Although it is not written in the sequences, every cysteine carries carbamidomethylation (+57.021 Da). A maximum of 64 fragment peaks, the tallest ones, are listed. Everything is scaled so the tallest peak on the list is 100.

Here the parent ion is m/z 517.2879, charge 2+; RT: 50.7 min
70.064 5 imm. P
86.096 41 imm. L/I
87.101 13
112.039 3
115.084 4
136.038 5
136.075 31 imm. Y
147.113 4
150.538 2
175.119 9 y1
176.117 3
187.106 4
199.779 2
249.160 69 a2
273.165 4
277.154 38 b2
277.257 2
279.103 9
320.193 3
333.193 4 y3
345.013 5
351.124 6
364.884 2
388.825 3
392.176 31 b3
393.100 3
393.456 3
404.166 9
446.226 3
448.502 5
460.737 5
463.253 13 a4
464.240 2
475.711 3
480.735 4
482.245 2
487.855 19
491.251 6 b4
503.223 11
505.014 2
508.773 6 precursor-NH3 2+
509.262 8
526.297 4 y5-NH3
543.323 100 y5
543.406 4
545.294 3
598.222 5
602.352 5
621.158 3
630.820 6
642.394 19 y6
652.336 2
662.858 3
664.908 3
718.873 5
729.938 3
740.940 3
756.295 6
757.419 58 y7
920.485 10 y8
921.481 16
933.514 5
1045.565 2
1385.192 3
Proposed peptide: LYDVPLSAR - 0.99
Mods: none
Precursor mass error: +0.8 ppm
Backbone bonds with an ion: 6 of 8
From protein: Monothiol glutaredoxin-S15 (L484_005131, W9QF66)
Protein positions: 100-108
Neutral mass: 1032.561 Da
Residues the ladder does not order: P5-L6, S7-A8

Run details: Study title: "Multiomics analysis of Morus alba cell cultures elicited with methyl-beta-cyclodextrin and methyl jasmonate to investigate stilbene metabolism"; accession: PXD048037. The sample originates from Morus alba. Sample details: material: suspension culture cells; extract: total protein, phenol extraction, tryptic digest. Proteolysis was carried out with trypsin. For these measurements the instrument was 6550 iFunnel Q-TOF LC/MS and fragmentation was done by CID.